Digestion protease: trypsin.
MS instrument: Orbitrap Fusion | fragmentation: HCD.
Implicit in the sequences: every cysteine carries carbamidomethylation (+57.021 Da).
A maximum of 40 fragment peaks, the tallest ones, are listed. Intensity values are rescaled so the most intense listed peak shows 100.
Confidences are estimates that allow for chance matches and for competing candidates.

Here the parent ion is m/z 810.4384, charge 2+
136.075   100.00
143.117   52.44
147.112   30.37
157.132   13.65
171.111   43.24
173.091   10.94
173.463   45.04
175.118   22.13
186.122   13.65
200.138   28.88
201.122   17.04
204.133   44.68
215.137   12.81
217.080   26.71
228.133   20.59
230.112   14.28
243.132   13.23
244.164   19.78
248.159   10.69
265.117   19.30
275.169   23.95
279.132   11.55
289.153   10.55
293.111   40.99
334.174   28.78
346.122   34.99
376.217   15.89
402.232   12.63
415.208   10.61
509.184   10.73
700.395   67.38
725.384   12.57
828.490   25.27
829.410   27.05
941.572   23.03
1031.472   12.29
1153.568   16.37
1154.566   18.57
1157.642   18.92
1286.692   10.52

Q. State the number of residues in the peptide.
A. 15 residues in total.

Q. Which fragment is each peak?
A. 147.112 is y1 | 204.133 is y2 | 275.169 is y3 | 376.217 is y4 | 700.395 is y7 | 828.490 is y8 | 941.572 is y9 | 1157.642 is y11 | 1286.692 is y12 | 725.384 is y13 2+ | 171.111 is b2 | 334.174 is b3 | 186.122 is y2-H2O | 143.117 is a2 | 173.091 is int. TA | 200.138 is int. NL-CO | 215.137 is int. LT | 217.080 is int. ES | 228.133 is int. NL | 230.112 is int. TAG | 243.132 is int. EI | 265.117 is int. YE-CO | 293.111 is int. YE | 346.122 is int. ESE | 509.184 is int. YESE | 136.075 is Y immonium

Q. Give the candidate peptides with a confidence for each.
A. AVYESEIKPNLTAGK
Confidence in the match: 0.99

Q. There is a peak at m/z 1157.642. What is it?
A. Ion y11 is the peak at m/z 1157.642: the last 11 residues (SEIKPNLTAGK), charge 1+.